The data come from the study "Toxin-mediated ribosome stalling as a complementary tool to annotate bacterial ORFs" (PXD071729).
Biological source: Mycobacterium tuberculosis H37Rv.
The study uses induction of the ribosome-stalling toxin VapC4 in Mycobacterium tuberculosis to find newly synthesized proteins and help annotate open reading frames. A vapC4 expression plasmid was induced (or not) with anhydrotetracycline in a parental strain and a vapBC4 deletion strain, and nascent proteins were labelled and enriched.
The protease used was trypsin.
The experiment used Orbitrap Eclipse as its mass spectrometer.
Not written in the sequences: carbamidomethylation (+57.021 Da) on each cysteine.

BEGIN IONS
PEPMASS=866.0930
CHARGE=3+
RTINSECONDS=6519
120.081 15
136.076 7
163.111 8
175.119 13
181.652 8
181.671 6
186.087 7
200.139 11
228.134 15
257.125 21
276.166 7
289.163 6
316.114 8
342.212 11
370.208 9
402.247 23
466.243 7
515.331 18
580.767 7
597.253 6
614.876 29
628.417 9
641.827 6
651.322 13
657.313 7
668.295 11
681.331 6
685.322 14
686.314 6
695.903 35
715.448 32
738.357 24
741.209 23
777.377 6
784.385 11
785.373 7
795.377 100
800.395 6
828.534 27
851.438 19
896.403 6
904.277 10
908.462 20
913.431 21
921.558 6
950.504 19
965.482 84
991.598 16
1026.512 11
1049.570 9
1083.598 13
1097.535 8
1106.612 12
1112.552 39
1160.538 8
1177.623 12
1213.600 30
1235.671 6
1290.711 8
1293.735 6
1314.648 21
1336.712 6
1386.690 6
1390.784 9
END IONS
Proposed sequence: AANIDEAVEIANATTFGLGSNAW(kyn)TR 0.90
Modifications: oxidation to kynurenine on W23; Elemental formula: C111H174N32O40; Matched intensity: 54%; Bonds covered: 17 of 24; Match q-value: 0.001; Protein: Succinate-semialdehyde dehydrogenase [NADP(+)] 1 (gabD1, P9WNX9); Organism: Mycobacterium tuberculosis; Neutral mass: 2595.257 Da
Annotated peaks: 795.377 is y7, 965.482 is y9, 1112.552 is y10, 1213.600 is y11, 738.357 is y6, 913.431 is b9, 1314.648 is y12, 257.125 is b3, 908.462 is y8, 228.134 is internal NI, 120.081 is Imm-F, 685.322 is b7, 175.119 is y1, 651.322 is y5, 1026.512 is b10, 200.139 is internal NI-CO, 342.212 is a4, 784.385 is b8, 668.295 is b7-NH3, 370.208 is b4, 316.114 is internal DEA, 276.166 is y2, 186.087 is internal AN, 466.243 is y3, 597.253 is b6-NH3, 896.403 is b9-NH3